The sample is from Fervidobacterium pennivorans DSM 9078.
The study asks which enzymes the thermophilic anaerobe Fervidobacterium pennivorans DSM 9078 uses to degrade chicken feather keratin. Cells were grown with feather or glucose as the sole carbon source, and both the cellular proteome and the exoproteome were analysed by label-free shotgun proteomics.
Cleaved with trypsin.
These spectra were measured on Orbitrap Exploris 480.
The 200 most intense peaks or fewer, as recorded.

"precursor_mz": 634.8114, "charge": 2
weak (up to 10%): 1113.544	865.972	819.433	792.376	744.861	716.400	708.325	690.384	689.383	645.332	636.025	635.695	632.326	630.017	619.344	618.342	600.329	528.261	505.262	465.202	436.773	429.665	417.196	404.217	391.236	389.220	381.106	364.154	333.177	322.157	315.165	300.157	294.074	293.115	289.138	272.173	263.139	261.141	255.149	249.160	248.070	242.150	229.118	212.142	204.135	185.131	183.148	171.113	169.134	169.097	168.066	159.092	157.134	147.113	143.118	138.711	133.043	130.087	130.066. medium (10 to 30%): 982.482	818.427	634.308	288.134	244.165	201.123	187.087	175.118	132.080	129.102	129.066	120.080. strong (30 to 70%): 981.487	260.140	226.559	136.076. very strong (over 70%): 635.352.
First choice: TWYEALTAEGK
Estimated confidence: 0.99
Competing matches: none found
Modifications: none
Error: -0.2 ppm
Matched intensity: 37%
Bonds covered: 9 of 10
Organism: Fervidobacterium pennivorans
Order not fixed by the main ion series: T1-W2
Marked peaks:
- y1-H2O, 129.102
- y1-NH3, 130.087
- imm(Y), 136.076
- y1, 147.113
- imm(W), 159.092
- y2, 204.135
- a2, 260.140
- a2 iso1, 261.141
- b2, 288.134
- b2 iso1, 289.138
- y3-H2O, 315.165
- y3, 333.177
- y4, 404.217
- y5, 505.262
- y6, 618.342
- y6 iso1, 619.344
- y7, 689.383
- y7 iso1, 690.384
- y8, 818.427
- y8 iso1, 819.433
- y9, 981.487
- y9 iso1, 982.482